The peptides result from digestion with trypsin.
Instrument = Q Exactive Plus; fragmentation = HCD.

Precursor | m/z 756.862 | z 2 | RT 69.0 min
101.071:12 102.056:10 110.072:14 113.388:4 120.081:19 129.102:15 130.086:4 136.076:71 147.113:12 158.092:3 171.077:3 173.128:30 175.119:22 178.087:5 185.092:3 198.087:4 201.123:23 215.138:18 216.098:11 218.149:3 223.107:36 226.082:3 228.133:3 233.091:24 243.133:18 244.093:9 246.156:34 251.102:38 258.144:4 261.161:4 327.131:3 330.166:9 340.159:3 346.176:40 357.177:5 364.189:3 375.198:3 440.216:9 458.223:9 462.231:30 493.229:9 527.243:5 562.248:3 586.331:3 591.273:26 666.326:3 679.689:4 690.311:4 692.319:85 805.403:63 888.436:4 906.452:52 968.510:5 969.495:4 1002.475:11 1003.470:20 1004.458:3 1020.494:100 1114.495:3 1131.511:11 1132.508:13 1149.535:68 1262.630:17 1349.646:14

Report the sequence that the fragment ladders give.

The precursor at m/z 756.862, charge 2+, has a neutral mass of 1511.709 Da.

y ions, from the C-terminus, starting at water plus a proton (19.018):
y1 175.119: +156.101 = R
y2 246.156: +71.037 = A
y3 375.198: +129.042 = E
y4 462.231: +87.033 = S
y5 591.273: +129.042 = E
y6 692.319: +101.046 = T
y7 805.403: +113.084 = L/I
y8 906.452: +101.049 = T
y9 1020.494: +114.042 = N
y10 1149.535: +129.041 = E
y11 1262.630: +113.095 = L/I
y12 1349.646: +87.016 = S
What is left from the last y ion to MH+: 163.07 = Y

Here is the b series, read from the N-terminus and starting from a proton (1.007):
b2 251.102: +250.095 = a gap that may be S + Y (this step gives no order)
b3 364.189: +113.087 = L/I
b4 493.229: +129.040 = E

The match is YSLENTLTESEAR (calculated mass 1511.710 Da). The steps do not tell L from I, so the letters chosen there are not shown by the ladders.

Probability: 99%
Interpreted peaks: y(1) 175.119 | y(2) 246.156 | y(3) 375.198 | y(4) 462.231 | y(5) 591.273 | y(6) 692.319 | y(7) 805.403 | y(8) 906.452 | y(9) 1020.494 | y(10) 1149.535 | y(11) 1262.630 | y(12) 1349.646 | b(2) 251.102 | b(3) 364.189 | b(4) 493.229 | y(1)-NH3 158.092 | y(8)-H2O 888.436 | y(9)-H2O 1002.475 | y(9)-NH3 1003.470 | y(10)-NH3 1132.508 | y(12)-H2O(2+) 666.326 | b(2)-H2O 233.091 | b(3)-H2O 346.176 | b(6)-H2O 690.311 | a(2) 223.107 | int. SL-CO 173.128 | int. NT-H2O 198.087 | int. SL 201.123 | int. TL 215.138 | int. NT 216.098 | int. EN-H2O 226.082 | int. LE 243.133 | int. EN 244.093 | int. SLE 330.166 | int. LEN 357.177 | int. LENT 458.223 | Imm-E 102.056 | Imm-Y 136.076